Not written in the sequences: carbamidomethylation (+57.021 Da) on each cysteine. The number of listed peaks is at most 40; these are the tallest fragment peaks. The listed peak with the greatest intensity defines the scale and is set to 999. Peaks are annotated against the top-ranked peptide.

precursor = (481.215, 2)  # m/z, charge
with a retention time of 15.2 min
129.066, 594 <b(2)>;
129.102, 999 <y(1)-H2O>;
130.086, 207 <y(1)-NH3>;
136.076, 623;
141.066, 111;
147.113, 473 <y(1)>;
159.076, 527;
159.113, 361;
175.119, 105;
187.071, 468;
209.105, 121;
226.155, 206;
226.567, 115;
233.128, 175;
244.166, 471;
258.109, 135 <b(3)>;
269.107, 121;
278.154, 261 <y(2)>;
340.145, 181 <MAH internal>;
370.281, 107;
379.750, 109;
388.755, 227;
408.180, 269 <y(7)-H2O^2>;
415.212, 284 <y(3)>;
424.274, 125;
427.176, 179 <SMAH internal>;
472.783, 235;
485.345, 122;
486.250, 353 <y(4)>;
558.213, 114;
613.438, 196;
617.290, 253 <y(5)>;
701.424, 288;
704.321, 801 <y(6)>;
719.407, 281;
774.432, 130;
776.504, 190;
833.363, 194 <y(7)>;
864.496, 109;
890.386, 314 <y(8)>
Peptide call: AGESMAHMK (0.99)
Mods: none
Monoisotopic mass: 960.4157 Da
Bonds covered: 8 of 8
Protein's organism: Fervidobacterium pennivorans
Precursor neutral mass: 960.415 Da
Cleavage: one end was not made by the enzyme
Order not shown by the fragments: none

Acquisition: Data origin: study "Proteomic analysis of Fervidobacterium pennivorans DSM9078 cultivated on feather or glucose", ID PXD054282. The sample under study is from Fervidobacterium pennivorans DSM 9078. Recorded for this sample: strain: DSM 9078; genome: CP003260. The digesting enzyme was trypsin. The mass spectrometer used for acquisition was Orbitrap Exploris 480.